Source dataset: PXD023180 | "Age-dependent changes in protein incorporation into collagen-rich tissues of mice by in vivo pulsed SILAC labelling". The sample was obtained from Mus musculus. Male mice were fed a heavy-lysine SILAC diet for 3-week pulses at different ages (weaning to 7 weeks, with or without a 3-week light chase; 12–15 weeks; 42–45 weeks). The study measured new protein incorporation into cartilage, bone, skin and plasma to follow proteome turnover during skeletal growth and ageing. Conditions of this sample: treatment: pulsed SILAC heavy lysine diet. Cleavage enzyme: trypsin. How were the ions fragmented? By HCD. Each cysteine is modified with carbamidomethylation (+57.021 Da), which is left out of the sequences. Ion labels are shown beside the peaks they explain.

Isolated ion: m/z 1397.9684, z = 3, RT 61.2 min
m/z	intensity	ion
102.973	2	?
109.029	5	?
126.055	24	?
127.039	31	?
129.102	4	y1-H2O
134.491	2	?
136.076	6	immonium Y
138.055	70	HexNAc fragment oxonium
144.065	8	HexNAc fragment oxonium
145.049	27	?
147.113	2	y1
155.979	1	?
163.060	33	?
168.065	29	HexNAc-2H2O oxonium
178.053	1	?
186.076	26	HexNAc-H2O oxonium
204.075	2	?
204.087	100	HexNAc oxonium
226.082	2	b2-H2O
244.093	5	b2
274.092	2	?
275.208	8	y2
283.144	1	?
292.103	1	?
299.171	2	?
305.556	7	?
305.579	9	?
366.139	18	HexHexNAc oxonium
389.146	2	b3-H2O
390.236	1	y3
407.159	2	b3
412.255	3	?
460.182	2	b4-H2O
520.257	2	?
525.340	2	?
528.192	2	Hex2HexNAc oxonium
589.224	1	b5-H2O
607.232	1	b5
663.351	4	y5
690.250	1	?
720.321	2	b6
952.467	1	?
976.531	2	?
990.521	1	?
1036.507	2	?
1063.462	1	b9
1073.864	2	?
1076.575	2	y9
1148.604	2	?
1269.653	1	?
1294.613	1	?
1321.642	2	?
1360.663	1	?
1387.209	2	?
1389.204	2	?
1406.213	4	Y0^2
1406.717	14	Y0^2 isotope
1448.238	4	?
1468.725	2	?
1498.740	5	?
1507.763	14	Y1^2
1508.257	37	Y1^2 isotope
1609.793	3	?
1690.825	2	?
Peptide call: ENYAELLDDGFLKNITAQICIDKK with an N-glycan of about 1378 Da, composition not settled, taking the precursor as the M+2 isotope peak, very likely, 90%